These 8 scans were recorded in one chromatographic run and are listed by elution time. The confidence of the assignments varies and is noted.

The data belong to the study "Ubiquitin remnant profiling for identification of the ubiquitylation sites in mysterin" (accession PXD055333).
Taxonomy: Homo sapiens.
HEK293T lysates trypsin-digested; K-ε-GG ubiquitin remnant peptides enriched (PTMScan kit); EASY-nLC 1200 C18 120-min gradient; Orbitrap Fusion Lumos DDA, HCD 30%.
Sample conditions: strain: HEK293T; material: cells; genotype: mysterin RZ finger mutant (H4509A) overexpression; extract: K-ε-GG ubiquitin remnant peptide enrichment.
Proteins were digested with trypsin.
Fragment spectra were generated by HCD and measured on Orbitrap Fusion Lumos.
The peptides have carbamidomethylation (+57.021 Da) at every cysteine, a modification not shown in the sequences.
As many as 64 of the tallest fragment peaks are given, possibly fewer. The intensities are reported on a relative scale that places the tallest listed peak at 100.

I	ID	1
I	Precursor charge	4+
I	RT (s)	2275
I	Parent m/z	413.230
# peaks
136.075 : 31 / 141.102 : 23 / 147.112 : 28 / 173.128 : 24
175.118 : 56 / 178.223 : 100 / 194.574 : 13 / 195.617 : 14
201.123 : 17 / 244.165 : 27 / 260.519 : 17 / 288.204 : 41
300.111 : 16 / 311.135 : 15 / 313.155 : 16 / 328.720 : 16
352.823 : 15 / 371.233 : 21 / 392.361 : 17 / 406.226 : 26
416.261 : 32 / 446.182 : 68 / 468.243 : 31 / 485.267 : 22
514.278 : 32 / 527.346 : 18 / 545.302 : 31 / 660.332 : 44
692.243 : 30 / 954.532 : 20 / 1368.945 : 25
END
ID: KIENVPTGPNNK(gg)PK (confidence 85%)
Calculated monoisotopic mass: 1648.8897 Da | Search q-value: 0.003
Ion assignments: 147.112 (y1); 244.165 (y2); 406.226 (y6^2); 371.233 (b3); 485.267 (b4); 468.243 (b4-NH3)

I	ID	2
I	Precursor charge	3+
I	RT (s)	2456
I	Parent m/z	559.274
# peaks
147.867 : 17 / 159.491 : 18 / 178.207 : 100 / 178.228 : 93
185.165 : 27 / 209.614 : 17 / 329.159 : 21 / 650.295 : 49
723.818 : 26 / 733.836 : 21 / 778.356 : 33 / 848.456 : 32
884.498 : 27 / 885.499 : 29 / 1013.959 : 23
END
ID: VLQK(gg)DAEQESQMR (confidence 60%)
Ion assignments: 650.295 (y5); 778.356 (y6); 723.818 (y11-NH3^2); 185.165 (a2)

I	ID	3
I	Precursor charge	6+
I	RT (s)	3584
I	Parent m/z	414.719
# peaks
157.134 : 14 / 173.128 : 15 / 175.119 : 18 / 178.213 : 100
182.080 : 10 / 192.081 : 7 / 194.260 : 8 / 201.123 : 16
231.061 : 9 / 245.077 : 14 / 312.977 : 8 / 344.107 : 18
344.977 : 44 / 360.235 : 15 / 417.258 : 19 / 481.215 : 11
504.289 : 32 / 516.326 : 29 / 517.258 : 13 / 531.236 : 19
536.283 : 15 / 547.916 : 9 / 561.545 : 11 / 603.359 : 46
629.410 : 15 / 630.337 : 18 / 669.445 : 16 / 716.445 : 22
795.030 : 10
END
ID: AISHEHSPSDLEAHFVPLVK(gg)R (confidence 90%)
Calculated monoisotopic mass: 2482.2717 Da | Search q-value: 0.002
Ion assignments: 175.119 (y1); 417.258 (y2); 516.326 (y3); 629.410 (y4); 531.236 (b10^2); 157.134 (a2)

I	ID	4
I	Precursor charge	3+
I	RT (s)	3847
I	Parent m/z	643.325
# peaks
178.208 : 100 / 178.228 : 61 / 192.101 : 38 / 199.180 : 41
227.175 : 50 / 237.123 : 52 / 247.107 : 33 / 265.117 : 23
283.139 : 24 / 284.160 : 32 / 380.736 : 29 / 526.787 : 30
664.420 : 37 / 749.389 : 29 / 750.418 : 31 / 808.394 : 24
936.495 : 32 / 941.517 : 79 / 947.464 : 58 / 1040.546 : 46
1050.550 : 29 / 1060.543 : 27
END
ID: YTEGVQSLNWTK(gg)IM(ox)K (confidence 80%); alternatively YTEGVQSLNWTKIM(ox)K(gg) (confidence 10%)
The peaks do not settle the modification site.
Ion assignments for the leading candidate: 750.418 (y5); 936.495 (y6); 1050.550 (y7); 265.117 (b2); 247.107 (b2-H2O); 237.123 (a2)

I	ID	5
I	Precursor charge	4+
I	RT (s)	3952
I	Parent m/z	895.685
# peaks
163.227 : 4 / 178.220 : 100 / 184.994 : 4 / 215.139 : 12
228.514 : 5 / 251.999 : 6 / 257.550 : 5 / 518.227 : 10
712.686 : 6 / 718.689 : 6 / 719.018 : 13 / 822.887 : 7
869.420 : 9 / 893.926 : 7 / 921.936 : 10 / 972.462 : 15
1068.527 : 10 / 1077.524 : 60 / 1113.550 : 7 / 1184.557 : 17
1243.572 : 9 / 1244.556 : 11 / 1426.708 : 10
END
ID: ELPGAK(gg)ANDDSTIPLTGAAGETLGTSEGTSAGSHPR (confidence 60%)
Ion assignments: 869.420 (y9); 1243.572 (y13); 921.936 (y20^2); 972.462 (y21^2); 1077.524 (y23^2); 718.689 (y23^3); 1068.527 (y23-H2O^2); 215.139 (a2); 719.018 (y23^3 13C)

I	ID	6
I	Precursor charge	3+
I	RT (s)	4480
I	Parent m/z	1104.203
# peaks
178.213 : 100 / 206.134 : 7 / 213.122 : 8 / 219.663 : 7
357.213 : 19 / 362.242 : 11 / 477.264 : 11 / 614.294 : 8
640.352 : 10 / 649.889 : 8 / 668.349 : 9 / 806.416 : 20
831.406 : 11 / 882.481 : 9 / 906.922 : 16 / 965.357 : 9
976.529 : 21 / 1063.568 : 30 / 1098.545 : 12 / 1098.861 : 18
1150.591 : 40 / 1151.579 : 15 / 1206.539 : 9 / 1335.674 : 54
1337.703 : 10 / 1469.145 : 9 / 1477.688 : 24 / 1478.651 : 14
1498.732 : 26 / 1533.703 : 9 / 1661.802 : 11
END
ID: KVEPWK(gg)EQFFESYYGQSSGLSLEDSKK (confidence 90%)
Calculated monoisotopic mass: 3309.5830 Da | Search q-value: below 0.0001
Ion assignments: 362.242 (y3); 477.264 (y4); 806.416 (y7); 976.529 (y9); 1063.568 (y10); 1150.591 (y11); 1335.674 (y13); 668.349 (y13^2); 1498.732 (y14); 1661.802 (y15); 831.406 (y15^2); 1477.688 (y24^2); 357.213 (b3); 640.352 (b5); 882.481 (b6); 906.922 (b13^2); 1206.539 (y21-NH3^2); 1533.703 (y25-NH3^2); 1098.545 (precursor-NH3^3)

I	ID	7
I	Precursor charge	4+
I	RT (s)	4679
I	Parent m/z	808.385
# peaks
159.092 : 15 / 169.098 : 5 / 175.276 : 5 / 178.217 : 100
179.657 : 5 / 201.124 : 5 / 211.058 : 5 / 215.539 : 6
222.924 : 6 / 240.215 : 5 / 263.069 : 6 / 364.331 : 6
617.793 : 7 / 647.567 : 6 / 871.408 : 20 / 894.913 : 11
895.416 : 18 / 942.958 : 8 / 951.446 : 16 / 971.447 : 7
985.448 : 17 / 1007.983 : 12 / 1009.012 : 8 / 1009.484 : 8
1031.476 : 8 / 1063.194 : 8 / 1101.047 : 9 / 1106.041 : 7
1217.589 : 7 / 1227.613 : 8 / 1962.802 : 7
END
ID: ITENASDADLWLLNSCTVK(gg)NPAEDHFR (confidence 60%)
Ion assignments: 871.408 (y7); 985.448 (y8); 894.913 (y14^2); 951.446 (y15^2); 1007.983 (y16^2); 1101.047 (y17^2); 159.092 (imm(W)); 895.416 (y14^2 13C)

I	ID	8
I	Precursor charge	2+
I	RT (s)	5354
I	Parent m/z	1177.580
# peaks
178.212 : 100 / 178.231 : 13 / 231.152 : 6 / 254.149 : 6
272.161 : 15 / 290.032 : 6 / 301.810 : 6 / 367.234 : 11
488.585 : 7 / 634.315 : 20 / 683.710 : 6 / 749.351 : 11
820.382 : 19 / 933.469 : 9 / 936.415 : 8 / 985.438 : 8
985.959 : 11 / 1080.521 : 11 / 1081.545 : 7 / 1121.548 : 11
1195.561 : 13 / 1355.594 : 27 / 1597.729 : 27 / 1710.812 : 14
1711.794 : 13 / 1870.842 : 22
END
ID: GITLVCLK(gg)CDFLADSSGLDR (confidence 99%)
Calculated monoisotopic mass: 2353.1406 Da | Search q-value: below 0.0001
Ion assignments: 634.315 (y6); 749.351 (y7); 820.382 (y8); 933.469 (y9); 1080.521 (y10); 1195.561 (y11); 1355.594 (y12); 1597.729 (y13); 1710.812 (y14); 1870.842 (y15); 272.161 (b3); 254.149 (b3-H2O); 367.234 (b4-H2O)